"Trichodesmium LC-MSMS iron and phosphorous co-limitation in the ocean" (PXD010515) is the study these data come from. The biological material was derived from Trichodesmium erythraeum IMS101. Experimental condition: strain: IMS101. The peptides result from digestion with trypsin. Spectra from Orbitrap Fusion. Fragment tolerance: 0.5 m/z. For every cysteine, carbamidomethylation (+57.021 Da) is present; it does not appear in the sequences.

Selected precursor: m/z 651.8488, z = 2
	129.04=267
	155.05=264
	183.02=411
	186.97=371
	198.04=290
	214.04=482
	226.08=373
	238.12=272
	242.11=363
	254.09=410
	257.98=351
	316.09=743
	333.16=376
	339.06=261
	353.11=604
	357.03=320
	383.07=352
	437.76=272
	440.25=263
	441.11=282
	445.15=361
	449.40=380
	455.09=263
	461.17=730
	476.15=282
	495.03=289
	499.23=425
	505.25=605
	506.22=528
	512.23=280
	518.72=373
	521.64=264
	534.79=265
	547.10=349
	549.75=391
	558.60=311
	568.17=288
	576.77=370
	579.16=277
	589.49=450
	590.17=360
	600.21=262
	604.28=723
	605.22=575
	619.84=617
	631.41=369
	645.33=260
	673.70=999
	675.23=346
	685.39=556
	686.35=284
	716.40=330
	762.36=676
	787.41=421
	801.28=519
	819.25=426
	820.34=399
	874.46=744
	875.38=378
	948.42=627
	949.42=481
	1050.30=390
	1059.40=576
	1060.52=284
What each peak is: 333.16 (y3+ +GEK), 461.17 (y4+ +K), 631.41 (y6+ +GL), 787.41 (y8+ +GV), 874.46 (y9+ +S), 437.76 (y9++), 186.97 (b2+ +DA), 316.09 (b3+ +E), 129.04 (y1-H2O+), 875.38 (y9+ M+1)
Sequences that fit:
1) DAELSGVGLKGEK (almost certain)
Modified residues: none | Theoretical neutral mass: 1301.6827 Da | Mass error: +0.3 ppm | Share of listed intensity explained: 18% | Bond coverage: 7 of 12 | Species: Trichodesmium erythraeum | Order taken from the database: D1-A2, G6-V7, G8-L9, G11-K13